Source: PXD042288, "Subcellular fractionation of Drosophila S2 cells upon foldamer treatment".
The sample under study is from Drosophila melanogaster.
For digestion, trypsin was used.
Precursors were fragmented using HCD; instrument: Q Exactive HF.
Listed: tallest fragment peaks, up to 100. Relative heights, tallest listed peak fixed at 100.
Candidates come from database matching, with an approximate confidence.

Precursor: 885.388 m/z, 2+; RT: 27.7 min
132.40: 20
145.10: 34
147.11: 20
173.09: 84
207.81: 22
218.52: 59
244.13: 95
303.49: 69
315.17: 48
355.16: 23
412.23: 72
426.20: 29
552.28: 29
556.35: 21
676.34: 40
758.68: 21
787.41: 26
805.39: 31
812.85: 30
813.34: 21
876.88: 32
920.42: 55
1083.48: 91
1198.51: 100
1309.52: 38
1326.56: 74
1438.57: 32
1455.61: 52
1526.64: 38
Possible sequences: {"TAAAEQDYDETYHQK": "99%"}
Modifications: none
Elemental formula: C75H108N20O30
Calculated mass: 1768.7540 Da
Backbone bonds with an ion: 11 of 14
Protein: Cysteine protease (Atg4a, Q9VPW2)
Organism: Drosophila melanogaster
Precursor neutral mass: 1768.761 Da
What each peak is:
- 145.10: a2
- 147.11: y1
- 173.09: b2
- 244.13: b3
- 315.17: b4
- 412.23: y3
- 426.20: b5-H2O
- 676.34: y5
- 805.39: y6
- 920.42: y7
- 1083.48: y8
- 1198.51: y9
- 1309.52: y10-NH3
- 1326.56: y10
- 1438.57: y11-NH3
- 1455.61: y11
- 1526.64: y12